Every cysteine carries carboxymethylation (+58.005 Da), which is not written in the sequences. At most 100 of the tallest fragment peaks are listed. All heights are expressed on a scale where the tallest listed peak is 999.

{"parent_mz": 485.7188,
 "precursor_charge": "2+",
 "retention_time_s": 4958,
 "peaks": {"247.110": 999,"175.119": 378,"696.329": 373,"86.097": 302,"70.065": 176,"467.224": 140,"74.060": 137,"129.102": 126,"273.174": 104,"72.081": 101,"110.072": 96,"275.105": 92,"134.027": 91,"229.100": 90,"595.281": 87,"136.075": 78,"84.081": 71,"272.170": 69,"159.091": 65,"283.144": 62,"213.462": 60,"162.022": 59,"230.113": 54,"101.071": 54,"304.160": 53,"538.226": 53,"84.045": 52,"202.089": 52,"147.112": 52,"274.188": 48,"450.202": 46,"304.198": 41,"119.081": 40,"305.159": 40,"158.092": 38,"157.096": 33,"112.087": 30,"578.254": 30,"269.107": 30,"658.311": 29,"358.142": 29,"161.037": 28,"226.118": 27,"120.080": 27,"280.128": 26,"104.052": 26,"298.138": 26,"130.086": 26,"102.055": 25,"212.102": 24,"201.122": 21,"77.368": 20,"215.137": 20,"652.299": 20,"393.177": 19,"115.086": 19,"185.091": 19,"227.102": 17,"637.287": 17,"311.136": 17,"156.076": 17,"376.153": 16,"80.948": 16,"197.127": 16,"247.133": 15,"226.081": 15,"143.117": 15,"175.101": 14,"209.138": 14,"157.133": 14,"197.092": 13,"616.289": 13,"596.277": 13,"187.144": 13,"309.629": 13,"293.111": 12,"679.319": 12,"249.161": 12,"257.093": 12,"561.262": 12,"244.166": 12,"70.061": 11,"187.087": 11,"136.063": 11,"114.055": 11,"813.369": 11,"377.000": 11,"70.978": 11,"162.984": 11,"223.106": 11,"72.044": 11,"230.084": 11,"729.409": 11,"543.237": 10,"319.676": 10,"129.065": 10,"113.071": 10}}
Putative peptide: CITQYER
Conf.: very likely, 95%
Theoretical neutral mass: 969.4226 Da; Share of listed intensity explained: 58%; Stretches of unproven order: C1-I2
Annotated peaks: a2 (247.110) | y1 (175.119) | y5 (696.329) | L/I immonium (86.097) | y3 (467.224) | T immonium (74.060) | b2 (275.105) | a1 (134.027) | y4 (595.281) | Y immonium (136.075) | internal TQ (230.113) | Q immonium (101.071) | y2 (304.160) | E-H2O immonium (84.045) | y1-NH3 (158.092) | R-NH3 immonium (112.087) | y4-NH3 (578.254) | b3-H2O (358.142) | E immonium (102.055) | internal TQ-H2O (212.102) | internal IT (215.137) | internal TQY (393.177) | b3 (376.153) | internal IT-H2O (197.127) | internal IT-CO (187.144) | internal YE (293.111) | b2-H2O (257.093)

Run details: Species listed for the study: Callithrix jacchus and Mus musculus. The study tracks how the protein composition of the postsynaptic density changes during brain development in mice (2 to 12 weeks) and common marmosets (0 to 24 months) using label-free proteomics of purified postsynaptic density fractions. This dataset holds a single marmoset brain run, so it supports no within-dataset comparison. Sample conditions: health: normal; time: adult; extract: postsynaptic density fraction. The protease here was trypsin. Spectra from Q Exactive HF-X, fragmentation method HCD.